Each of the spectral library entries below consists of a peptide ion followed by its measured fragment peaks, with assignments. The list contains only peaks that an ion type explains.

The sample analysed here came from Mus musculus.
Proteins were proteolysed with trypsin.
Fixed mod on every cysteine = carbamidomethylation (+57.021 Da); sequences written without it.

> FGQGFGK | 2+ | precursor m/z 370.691
101.07 9 imm. Q
120.08 100 imm. F
129.10 21 y1-H2O
130.09 14 y1-NH3
147.11 21 y1
177.10 9 a2
204.13 11 y2
205.10 6 b2
408.23 11 y4
519.26 6 y5-NH3
593.31 21 y6
Confidence: confident